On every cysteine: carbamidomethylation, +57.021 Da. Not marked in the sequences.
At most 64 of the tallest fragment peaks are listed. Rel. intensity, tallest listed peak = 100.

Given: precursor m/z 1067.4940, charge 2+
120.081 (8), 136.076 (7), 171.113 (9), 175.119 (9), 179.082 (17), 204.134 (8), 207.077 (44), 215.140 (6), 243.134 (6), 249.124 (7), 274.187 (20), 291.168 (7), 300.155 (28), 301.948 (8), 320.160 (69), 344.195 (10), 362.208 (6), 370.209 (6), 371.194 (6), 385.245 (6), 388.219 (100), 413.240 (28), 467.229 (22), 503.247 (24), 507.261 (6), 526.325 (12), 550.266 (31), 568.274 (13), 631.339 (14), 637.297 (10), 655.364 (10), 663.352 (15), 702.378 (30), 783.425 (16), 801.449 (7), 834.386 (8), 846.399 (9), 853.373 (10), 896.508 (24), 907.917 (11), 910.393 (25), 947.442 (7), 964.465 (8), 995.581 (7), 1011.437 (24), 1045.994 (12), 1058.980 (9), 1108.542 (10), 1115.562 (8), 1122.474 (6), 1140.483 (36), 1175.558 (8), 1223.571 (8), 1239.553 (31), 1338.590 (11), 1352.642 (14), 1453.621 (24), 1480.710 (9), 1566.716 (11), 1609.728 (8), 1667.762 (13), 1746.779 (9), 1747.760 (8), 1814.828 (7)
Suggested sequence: (+43.01)-YIFTIDDDCFVAKDPSGK
How sure: 90%
Runners-up: none close
Modified residues: carbamylation on the N-terminus
Molecular formula: C95H140N22O32S
Calculated monoisotopic mass: 2132.9725 Da
Error: +0.5 ppm
Intensity explained: 60%
Bond coverage: 15 of 17
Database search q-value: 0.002
Annotated peaks: {"imm(F)": 120.081, "imm(Y)": 136.076, "VA internal": 171.113, "a(1)": 179.082, "y(2)": 204.134, "b(1)": 207.077, "TI internal": 215.140, "FT internal": 249.124, "y(3)": 291.168, "b(2)": 320.160, "IFT-18 internal": 344.195, "IFT internal": 362.208, "y(4)-18": 370.209, "y(4)-17": 371.194, "y(4)": 388.219, "b(3)": 467.229, "y(5)": 503.247, "b(4)-18": 550.266, "b(4)": 568.274, "y(6)": 631.339, "b(5)-18": 663.352, "y(7)": 702.378, "y(8)": 801.449, "y(15)(2+)": 834.386, "y(16)(2+)": 907.917, "y(17)(2+)": 964.465, "p-17(2+)": 1058.980, "y(10)": 1108.542, "y(11)": 1223.571, "y(12)": 1338.590, "y(13)": 1453.621, "y(14)": 1566.716, "y(15)": 1667.762, "b(14)": 1746.779, "y(16)": 1814.828}

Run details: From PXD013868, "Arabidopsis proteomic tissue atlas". Derived from Arabidopsis thaliana. Sample conditions: strain: Columbia-0; genotype: wild type. Proteins were digested with trypsin. Spectra were recorded on Q Exactive HF using HCD fragmentation.